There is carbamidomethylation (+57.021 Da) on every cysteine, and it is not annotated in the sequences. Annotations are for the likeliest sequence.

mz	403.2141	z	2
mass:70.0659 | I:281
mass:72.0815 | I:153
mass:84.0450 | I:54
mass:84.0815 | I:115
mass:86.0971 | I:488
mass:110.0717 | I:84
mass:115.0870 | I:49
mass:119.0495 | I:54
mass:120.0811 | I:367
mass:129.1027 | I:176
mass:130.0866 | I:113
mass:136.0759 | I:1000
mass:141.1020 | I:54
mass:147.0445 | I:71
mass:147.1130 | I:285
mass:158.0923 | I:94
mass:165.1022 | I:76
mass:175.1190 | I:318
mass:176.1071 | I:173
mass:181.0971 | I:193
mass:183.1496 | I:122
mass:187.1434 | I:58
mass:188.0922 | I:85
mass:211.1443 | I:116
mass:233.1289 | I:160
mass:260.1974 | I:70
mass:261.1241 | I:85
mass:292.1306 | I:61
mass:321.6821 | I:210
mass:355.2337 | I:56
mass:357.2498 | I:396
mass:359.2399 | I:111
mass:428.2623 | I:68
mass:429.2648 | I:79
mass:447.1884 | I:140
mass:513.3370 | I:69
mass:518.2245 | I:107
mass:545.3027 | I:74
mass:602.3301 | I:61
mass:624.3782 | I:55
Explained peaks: 175.1190: y1; 359.2399: y3; 545.3027: y5; 261.1241: b2; 447.1884: b4; 518.2245: b5; 158.0923: y1-NH3; 233.1289: a2; 86.0971: Imm-L/I
Sequence: LM[Oxidation]ADALR (prob. 0.50) or MISDAIR (prob. 0.35)
The evidence is split between these peptides.

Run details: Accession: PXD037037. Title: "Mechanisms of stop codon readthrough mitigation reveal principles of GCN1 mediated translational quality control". The study covers Caenorhabditis elegans and Homo sapiens. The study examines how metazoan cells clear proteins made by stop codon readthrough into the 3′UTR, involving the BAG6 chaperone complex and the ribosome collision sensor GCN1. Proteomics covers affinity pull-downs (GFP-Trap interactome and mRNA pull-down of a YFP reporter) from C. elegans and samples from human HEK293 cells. The peptides result from digestion with trypsin. Measured on Q Exactive HF (HCD).